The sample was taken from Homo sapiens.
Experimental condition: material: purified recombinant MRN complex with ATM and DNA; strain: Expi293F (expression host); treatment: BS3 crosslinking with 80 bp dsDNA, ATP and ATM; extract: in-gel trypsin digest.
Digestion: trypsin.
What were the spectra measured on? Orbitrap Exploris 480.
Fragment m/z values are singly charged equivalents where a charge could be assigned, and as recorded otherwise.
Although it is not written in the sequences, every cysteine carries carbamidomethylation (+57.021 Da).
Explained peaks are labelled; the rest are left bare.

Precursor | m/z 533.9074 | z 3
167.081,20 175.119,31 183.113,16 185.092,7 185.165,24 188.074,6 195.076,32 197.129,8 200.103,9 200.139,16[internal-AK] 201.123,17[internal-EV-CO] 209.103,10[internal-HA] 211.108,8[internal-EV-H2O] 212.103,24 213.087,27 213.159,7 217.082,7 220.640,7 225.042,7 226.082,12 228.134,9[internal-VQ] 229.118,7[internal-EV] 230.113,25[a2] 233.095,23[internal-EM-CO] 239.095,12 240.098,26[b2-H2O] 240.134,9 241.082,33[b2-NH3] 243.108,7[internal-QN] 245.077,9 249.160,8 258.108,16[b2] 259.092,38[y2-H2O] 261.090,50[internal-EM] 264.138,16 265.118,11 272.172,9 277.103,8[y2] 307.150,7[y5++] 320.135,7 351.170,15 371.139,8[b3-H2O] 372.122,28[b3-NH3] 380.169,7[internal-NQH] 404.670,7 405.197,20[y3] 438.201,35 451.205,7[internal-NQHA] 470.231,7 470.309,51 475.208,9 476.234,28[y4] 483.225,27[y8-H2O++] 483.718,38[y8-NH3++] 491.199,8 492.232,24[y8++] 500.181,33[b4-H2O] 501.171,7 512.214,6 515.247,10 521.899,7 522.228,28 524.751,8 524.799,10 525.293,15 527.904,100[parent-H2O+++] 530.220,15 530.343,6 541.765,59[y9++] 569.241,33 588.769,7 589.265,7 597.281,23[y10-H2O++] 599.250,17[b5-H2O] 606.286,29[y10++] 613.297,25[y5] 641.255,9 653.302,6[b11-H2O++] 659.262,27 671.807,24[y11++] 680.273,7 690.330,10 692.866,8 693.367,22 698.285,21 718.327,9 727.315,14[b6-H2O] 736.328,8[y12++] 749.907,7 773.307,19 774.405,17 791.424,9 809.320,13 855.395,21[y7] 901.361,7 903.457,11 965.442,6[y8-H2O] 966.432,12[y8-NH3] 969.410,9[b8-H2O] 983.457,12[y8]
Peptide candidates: {"QEMEVQNQHAKEE": 0.99}
Modifications: none
Bonds covered: 10 of 12
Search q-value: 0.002
Protein: Nibrin (NBN, O60934)
Residues: 725-737
Protein's organism: Homo sapiens
Residues the ladder does not order: N7-Q8